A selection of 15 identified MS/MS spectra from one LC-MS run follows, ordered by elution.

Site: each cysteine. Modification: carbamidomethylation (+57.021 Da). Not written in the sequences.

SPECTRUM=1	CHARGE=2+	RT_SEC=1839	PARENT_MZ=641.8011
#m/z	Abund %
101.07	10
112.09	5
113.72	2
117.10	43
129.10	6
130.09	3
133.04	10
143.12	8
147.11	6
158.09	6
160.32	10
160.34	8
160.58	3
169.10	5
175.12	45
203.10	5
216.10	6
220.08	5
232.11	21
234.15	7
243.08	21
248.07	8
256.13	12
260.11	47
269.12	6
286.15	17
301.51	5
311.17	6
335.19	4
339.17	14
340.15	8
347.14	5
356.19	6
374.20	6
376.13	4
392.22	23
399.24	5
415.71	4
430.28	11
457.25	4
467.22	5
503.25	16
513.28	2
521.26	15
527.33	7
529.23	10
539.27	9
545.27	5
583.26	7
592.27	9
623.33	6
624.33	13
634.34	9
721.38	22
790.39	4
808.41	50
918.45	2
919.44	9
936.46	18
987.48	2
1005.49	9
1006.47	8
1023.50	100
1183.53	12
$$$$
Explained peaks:
147.11  y1 +K
234.15  y2 +S
335.19  y3 +T
392.22  y4 +G
521.26  y5 +E
634.34  y6 +L
721.38  y7 +S
808.41  y8 +S
936.46  y9 +Q
1023.50  y10 +S
1183.53  y11 +C
592.27  y11^2
260.11  b2 +VC
347.14  b3 +S
129.10  y1-18
130.09  y1-17
374.20  y4-18
503.25  y5-18
790.39  y8-18
918.45  y9-18
919.44  y9-17
1005.49  y10-18
1006.47  y10-17
583.26  y11-18^2
232.11  a2
216.10  int. SQ
220.08  int. CS-28
248.07  int. CS
376.13  int. CSQ
101.07  immonium Q
133.04  immonium C(cam)
First choice: VCSQSSLEGTSK [0.99]

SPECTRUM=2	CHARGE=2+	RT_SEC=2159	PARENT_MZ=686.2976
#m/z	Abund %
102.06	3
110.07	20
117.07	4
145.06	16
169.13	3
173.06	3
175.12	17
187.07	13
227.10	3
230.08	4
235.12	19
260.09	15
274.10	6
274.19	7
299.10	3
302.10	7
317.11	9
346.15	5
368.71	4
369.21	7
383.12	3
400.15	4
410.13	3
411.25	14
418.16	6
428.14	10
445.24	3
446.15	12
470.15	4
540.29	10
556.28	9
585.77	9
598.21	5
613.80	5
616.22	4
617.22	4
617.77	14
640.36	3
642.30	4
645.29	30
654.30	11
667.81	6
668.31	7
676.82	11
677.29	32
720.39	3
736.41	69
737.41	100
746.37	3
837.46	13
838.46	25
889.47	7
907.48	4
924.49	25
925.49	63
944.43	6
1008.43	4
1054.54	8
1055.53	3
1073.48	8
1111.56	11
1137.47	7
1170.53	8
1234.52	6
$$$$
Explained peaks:
175.12  y1 +R
746.37  y6
1008.43  y8 +M(+15.99)D
1137.47  y9 +E
1234.52  y10 +P
617.77  y10^2
235.12  b2 +HP
944.43  y8-64
1073.48  y9-64
1170.53  y10-64
585.77  y10-64^2
346.15  b3-18
654.30  p-64^2
677.29  p-18^2
102.06  immonium E
110.07  immonium H
First choice: HPEM(+15.99)DEEELAR [0.99]

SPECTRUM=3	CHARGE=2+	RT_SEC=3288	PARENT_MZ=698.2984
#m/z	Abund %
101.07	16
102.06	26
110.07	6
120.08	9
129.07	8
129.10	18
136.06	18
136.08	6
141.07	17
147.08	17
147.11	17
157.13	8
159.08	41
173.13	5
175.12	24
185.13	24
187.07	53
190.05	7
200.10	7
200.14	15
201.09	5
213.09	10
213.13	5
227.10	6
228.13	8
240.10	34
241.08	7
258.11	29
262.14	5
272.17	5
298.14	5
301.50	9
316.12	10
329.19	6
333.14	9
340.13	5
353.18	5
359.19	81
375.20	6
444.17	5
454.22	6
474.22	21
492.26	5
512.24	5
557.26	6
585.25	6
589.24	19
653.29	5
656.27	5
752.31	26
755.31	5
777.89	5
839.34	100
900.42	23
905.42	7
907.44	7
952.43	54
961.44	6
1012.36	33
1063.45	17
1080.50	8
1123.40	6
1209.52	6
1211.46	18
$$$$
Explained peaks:
147.11  y1 +K
262.14  y2 +D
359.19  y3 +P
474.22  y4 +D
589.24  y5 +D
752.31  y6 +Y
839.34  y7 +S
952.43  y8 +L
1080.50  y9 +Q
1209.52  y10 +E
187.07  b2 +GE
316.12  b3 +E
444.17  b4 +Q
557.26  b5 +L
129.10  y1-18
1063.45  y9-17
159.08  a2
213.09  int. DP
240.10  int. EQ-18
258.11  int. EQ
101.07  immonium Q
102.06  immonium E
136.08  immonium Y
First choice: GEEQLSYDDPDK [0.99]

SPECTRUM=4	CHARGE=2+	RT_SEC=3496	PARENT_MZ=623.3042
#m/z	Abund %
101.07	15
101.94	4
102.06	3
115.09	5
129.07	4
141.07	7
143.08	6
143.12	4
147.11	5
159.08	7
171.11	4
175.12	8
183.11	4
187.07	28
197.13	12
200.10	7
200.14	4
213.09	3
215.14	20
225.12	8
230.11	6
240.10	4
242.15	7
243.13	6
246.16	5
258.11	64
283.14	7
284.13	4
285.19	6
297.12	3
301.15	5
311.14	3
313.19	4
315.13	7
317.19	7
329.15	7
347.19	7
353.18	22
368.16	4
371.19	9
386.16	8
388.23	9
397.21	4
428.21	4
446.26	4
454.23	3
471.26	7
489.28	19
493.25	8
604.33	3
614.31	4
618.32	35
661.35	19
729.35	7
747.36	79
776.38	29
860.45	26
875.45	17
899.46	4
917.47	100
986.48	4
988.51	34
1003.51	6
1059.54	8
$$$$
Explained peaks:
175.12  y1 +R
246.16  y2 +A
317.19  y3 +A
388.23  y4 +A
489.28  y5 +T
618.32  y6 +E
747.36  y7 +E
860.45  y8 +L
917.47  y9 +G
988.51  y10 +A
1059.54  y11 +A
187.07  b2 +AD
258.11  b3 +A
329.15  b4 +A
386.16  b5 +G
301.15  y6-17^2
729.35  y7-18
899.46  y9-18
240.10  b3-18
311.14  b4-18
368.16  b5-18
159.08  a2
230.11  a3
614.31  p-18^2
101.07  int. AG-28
115.09  int. AA-28
129.07  int. AG
143.08  int. AA
143.12  int. GL-28
171.11  int. GL
200.10  int. AAG
215.14  int. LE-28
225.12  int. LE-18
242.15  int. AGL
243.13  int. LE
313.19  int. AAGL
315.13  int. DAAG
371.19  int. AGLE
102.06  immonium E
First choice: ADAAGLEETAAAR [0.99]

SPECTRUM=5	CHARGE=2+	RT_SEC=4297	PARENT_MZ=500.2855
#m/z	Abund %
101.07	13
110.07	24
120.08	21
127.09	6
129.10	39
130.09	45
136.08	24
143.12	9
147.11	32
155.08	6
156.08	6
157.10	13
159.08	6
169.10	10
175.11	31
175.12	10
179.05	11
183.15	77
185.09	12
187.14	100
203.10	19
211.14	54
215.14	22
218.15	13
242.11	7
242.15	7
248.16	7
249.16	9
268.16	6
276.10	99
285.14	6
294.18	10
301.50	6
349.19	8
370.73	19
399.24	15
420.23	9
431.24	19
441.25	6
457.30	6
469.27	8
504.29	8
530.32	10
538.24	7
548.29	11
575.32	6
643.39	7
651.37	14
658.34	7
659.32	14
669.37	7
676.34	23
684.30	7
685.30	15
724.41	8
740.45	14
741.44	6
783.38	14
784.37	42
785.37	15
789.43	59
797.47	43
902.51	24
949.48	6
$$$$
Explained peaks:
147.11  y1 +K
294.18  y2 +F
431.24  y3 +H
530.32  y4 +V
643.39  y5 +L
740.45  y6 +P
370.73  y6^2
797.47  y7 +G
399.24  y7^2
203.10  b2 +TT
129.10  y1-18
130.09  y1-17
441.25  y8-17^2
185.09  b2-18
242.11  b3-18
175.11  a2
268.16  int. GPL
110.07  immonium H
120.08  immonium F
First choice: TTGPLVHFK [0.99]
Probably co-isolated: PLIQQAMAK (2+, m/z 500.29): b2 211.14, y2 218.15, y3 349.19, y4 420.23, y5 548.29, y6 676.34, y7 789.43, y8 902.51

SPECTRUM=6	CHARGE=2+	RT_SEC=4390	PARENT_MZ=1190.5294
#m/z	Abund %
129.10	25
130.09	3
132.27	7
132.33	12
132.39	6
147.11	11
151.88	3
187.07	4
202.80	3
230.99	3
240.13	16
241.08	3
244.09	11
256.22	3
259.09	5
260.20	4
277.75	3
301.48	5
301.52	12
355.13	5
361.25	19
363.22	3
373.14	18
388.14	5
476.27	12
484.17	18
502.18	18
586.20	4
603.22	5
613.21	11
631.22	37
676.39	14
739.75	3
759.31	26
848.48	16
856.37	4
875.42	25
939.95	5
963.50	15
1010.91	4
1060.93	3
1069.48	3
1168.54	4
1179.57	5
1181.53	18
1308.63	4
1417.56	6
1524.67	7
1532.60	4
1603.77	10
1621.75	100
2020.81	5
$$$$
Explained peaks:
147.11  y1 +K
260.20  y2 +I
361.25  y3 +T
476.27  y4 +D
676.39  y6 +SL
848.48  y8 +TA
963.50  y9 +D
1179.57  y11 +TD
1308.63  y12 +E
1524.67  y14 +SE
1621.75  y15 +P
875.42  y16^2 +K
939.95  y17^2 +E
244.09  b3 +GGE
373.14  b4 +E
502.18  b5 +E
631.22  b6 +E
759.31  b7 +K
856.37  b8 +P
1417.56  b13
1532.60  b14 +D
1060.93  b20^2
129.10  y1-18
130.09  y1-17
355.13  b4-18
484.17  b5-18
613.21  b6-18
603.22  a6
1181.53  p-18^2
241.08  int. EE-18
259.09  int. EE
388.14  int. EEE
First choice: GGEEEEKPSEETDDTASLDTIK [0.99]

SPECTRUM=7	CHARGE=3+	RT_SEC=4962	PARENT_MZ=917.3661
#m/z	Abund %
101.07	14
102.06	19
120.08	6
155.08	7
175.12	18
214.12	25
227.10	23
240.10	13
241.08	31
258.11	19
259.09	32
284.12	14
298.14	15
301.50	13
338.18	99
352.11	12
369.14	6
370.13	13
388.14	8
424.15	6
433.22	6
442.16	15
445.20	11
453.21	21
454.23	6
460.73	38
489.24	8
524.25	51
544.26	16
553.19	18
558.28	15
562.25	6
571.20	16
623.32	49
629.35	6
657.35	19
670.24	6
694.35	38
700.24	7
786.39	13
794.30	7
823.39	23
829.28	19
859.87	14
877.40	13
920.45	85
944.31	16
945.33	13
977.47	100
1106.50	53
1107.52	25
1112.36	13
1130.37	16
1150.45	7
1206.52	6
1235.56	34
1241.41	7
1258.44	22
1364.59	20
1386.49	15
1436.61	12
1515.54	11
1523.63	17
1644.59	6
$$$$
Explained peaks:
175.12  y1 +R
338.18  y2 +Y
453.21  y3 +D
524.25  y4 +A
623.32  y5 +V
694.35  y6 +A
823.39  y7 +E
920.45  y8 +P
460.73  y8^2
977.47  y9 +G
489.24  y9^2
1106.50  y10 +E
1235.56  y11 +E
1364.59  y12 +E
442.16  b5
571.20  b6 +E
700.24  b7 +E
829.28  b8 +E
944.31  b9 +D
1130.37  b11 +GE
1258.44  b12 +Q
1386.49  b13 +Q
1515.54  b14 +E
1644.59  b15 +E
424.15  b5-18
553.19  b6-18
1112.36  b11-18
1241.41  b12-17
155.08  int. GP
227.10  int. PE
240.10  int. EQ-18
241.08  int. EE-18
258.11  int. EQ
259.09  int. EE
284.12  int. EGP
298.14  int. PEA
370.13  int. EEE-18
388.14  int. EEE
101.07  immonium Q
102.06  immonium E
First choice: GDGPDEEEDGEQQEEEGPEAVADYR [0.99]

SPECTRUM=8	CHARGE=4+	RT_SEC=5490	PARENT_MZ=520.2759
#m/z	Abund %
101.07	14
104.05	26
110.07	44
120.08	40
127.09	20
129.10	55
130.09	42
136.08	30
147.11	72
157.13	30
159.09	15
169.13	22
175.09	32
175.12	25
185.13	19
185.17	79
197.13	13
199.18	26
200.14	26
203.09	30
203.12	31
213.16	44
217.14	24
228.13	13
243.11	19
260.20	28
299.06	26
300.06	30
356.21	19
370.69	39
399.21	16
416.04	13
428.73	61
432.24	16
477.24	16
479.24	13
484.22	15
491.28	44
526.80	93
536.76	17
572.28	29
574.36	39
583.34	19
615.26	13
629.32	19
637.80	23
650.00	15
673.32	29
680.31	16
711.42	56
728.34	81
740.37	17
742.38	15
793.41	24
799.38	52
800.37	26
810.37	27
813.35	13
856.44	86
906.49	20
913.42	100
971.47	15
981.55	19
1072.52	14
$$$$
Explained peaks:
147.11  y1 +K
260.20  y2 +L
574.36  y6
711.42  y7 +H
356.21  y7^2
981.55  y10 +GNV
491.28  y10^2
526.80  y11^2 +A
583.34  y12^2 +I
728.34  b6
799.38  b7 +A
913.42  b8 +N
129.10  y1-18
130.09  y1-17
217.14  a2
243.11  int. AGN
484.22  int. RPDD
104.05  immonium M
110.07  immonium H
First choice: IMRPDDANIAGNVHGGTVLK [0.90]

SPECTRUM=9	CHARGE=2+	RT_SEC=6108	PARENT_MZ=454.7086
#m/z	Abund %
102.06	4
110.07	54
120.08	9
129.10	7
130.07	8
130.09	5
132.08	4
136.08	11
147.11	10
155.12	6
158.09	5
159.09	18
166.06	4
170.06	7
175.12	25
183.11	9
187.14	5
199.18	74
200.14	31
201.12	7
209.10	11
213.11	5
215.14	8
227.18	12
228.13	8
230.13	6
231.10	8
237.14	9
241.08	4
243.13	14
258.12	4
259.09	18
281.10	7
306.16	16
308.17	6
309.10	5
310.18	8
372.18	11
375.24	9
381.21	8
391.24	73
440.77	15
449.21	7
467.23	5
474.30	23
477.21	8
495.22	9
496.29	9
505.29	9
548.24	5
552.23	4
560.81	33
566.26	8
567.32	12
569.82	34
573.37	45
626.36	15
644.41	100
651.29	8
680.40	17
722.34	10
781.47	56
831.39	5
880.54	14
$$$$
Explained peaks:
175.12  y1 +R
306.16  y2 +M
552.23  y4 +MD
651.29  y5 +V
722.34  y6 +A
258.12  b2 +WA
158.09  y1-17
230.13  a2
159.09  immonium W
First choice: WAVMDMR [0.90]
Probably co-isolated: LIEEVHAVVTVR (3+, m/z 455.60): b2 227.18, y3 375.24, y4 474.30, y5 573.37, y6 644.41, y7 781.47, y8 880.54

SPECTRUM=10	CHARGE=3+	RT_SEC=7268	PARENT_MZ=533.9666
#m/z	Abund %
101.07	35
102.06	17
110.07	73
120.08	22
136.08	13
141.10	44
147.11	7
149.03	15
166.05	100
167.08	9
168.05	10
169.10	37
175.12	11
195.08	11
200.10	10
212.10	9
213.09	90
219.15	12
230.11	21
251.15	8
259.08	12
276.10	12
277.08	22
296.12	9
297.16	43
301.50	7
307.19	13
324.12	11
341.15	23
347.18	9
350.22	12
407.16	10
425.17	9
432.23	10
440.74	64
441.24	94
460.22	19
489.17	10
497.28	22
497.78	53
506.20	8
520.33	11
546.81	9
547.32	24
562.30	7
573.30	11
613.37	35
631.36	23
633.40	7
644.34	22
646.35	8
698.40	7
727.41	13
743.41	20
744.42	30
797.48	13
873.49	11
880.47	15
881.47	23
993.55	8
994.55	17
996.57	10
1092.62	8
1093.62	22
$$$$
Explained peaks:
175.12  y1 +R
613.37  y5
307.19  y5^2
727.41  y6 +N
631.36  b5
873.49  b7 +LE
102.06  immonium E
136.08  immonium Y
First choice: TRYPLLENPEVLR [0.90]

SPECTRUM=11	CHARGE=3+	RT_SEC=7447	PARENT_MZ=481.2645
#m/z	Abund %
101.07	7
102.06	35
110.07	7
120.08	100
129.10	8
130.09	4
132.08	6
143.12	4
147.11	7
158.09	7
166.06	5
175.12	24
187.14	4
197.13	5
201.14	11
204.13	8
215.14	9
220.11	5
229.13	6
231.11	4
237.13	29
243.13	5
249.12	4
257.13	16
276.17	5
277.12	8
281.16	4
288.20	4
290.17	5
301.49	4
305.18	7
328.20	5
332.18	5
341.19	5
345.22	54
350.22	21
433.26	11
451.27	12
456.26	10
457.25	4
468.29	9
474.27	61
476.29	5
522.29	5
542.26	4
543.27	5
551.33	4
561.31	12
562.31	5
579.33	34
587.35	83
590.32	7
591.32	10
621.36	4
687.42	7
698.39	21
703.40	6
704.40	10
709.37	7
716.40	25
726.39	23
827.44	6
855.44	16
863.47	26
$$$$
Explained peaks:
175.12  y1 +R
288.20  y2 +L
345.22  y3 +G
474.27  y4 +E
587.35  y5 +L
716.40  y6 +E
863.47  y7 +F
237.13  b2 +VH
350.22  b3 +L
451.27  b4 +T
579.33  b5 +Q
290.17  b5^2
726.39  b6 +F
855.44  b7 +E
158.09  y1-17
328.20  y3-17
456.26  y4-18
457.25  y4-17
698.39  y6-18
433.26  b4-18
561.31  b5-18
281.16  b5-18^2
709.37  b6-17
551.33  a5
827.44  a7
187.14  int. LT-28
197.13  int. LT-18
215.14  int. LT
243.13  int. EL
249.12  int. FE-28
277.12  int. FE
101.07  immonium Q
102.06  immonium E
110.07  immonium H
120.08  immonium F
First choice: VHLTQFELEGLR [0.99]

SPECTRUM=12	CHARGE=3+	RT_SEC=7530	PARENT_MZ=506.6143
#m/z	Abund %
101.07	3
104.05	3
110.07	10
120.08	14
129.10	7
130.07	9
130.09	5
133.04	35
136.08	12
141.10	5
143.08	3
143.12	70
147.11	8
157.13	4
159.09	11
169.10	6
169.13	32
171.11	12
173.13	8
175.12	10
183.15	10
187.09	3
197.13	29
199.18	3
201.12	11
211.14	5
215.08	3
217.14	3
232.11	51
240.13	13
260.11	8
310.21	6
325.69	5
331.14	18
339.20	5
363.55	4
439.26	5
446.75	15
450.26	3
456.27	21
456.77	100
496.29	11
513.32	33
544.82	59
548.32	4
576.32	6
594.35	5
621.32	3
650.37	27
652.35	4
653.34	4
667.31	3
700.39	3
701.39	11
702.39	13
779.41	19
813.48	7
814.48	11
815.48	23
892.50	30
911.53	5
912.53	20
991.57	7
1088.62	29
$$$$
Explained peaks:
175.12  y1 +R
513.32  y4 +PQL
650.37  y5 +H
325.69  y5^2
779.41  y6 +E
892.50  y7 +L
446.75  y7^2
991.57  y8 +V
496.29  y8^2
1088.62  y9 +P
544.82  y9^2
594.35  y10^2 +V
171.11  b2 +GI
331.14  b3 +C
143.12  a2
310.21  int. PVL
339.20  int. PQL
439.26  int. PVLE
576.32  int. PVLEH
101.07  immonium Q
110.07  immonium H
133.04  immonium C(cam)
First choice: GICVPVLEHPQLR [0.99]

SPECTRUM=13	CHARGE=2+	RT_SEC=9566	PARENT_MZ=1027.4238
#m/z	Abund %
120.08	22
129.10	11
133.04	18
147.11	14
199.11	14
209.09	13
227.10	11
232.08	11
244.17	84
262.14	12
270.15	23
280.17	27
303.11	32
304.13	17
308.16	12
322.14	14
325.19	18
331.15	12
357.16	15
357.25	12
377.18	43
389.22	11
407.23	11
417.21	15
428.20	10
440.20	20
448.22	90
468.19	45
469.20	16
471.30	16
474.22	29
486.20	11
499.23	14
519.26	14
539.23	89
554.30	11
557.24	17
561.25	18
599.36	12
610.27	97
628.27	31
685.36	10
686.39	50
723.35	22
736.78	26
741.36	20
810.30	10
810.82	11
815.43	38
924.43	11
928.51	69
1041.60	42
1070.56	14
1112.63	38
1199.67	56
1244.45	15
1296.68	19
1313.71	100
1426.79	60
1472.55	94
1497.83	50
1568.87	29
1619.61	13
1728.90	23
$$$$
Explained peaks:
147.11  y1 +K
262.14  y2 +D
474.22  y4 +PD
561.25  y5 +S
1244.45  y10
1472.55  y12 +PM
736.78  y12^2
1619.61  y13 +F
129.10  y1-18
270.15  b3-18
417.21  b4-18
120.08  immonium F
133.04  immonium C(cam)
First choice: LSSFFPMTDCCFSPDDK [0.90]
Probably co-isolated: EPVCAALNSAILESQNLPK (2+, m/z 1027.53): b2 227.10, y2 244.17, y3 357.25, y4 471.30, b4 486.20, b5 557.24, b6 628.27, y6 686.39, b7 741.36, y7 815.43, y8 928.51, y9 1041.60, y10 1112.63, y11 1199.67, y12 1313.71, y13 1426.79, y14 1497.83, y15 1568.87, y16 1728.90

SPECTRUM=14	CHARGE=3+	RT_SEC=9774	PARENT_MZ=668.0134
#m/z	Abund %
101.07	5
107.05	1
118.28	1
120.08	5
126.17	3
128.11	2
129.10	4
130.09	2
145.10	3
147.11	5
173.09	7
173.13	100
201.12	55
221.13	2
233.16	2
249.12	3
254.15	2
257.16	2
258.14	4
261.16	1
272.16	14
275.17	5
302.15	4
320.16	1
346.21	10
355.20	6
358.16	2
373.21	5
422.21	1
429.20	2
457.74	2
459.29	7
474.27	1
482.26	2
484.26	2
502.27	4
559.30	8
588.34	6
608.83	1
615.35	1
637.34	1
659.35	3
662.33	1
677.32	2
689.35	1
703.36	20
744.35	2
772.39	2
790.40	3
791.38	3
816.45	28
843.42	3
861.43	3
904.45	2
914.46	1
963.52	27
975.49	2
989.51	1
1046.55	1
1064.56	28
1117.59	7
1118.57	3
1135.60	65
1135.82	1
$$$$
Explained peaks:
147.11  y1 +K
275.17  y2 +Q
662.33  y5 +QQM
791.38  y6 +E
904.45  y7 +I
975.49  y8 +A
744.35  b7
843.42  b8 +V
914.46  b9 +A
129.10  y1-18
130.09  y1-17
257.16  y2-18
258.14  y2-17
101.07  a1
First choice: QEQVTSAVALAIEQQMQK [0.90]
Probably co-isolated: TVATFLDELAQK (2+, m/z 668.36): b2 201.12, b3 272.16, y3 346.21, b4 373.21, y4 459.29, y6 703.36, y7 816.45, y8 963.52, y9 1064.56, y10 1135.60

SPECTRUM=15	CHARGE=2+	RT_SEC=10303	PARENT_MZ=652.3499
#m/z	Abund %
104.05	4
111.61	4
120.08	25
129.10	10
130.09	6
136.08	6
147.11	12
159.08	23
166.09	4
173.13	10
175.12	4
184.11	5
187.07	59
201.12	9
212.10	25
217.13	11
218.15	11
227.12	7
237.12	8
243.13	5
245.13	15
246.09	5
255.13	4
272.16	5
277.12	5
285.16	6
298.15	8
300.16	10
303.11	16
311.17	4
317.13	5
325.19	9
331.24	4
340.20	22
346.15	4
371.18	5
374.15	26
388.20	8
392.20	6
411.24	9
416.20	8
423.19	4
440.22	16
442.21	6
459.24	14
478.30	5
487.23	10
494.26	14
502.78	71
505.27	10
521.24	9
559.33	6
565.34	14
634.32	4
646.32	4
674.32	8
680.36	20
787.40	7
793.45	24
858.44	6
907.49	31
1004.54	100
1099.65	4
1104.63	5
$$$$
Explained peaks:
147.11  y1 +K
218.15  y2 +A
331.24  y3 +L
478.30  y4 +F
565.34  y5 +S
680.36  y6 +D
793.45  y7 +L
907.49  y8 +N
1004.54  y9 +P
502.78  y9^2
187.07  b2 +DA
300.16  b3 +L
129.10  y1-18
130.09  y1-17
201.12  y2-17
494.26  y9-17^2
159.08  a2
272.16  a3
184.11  int. PN-28
212.10  int. PN
325.19  int. LPN
440.22  int. PNLD
674.32  int. PNLDSF
120.08  immonium F
First choice: DALPNLDSFLAK [0.99]

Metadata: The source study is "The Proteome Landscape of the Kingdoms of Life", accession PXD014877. The sample: organism: Gallus gallus; fraction: high-pH fraction 7. Cleavage enzyme: trypsin. Fragmentation by HCD; spectra measured on Q Exactive.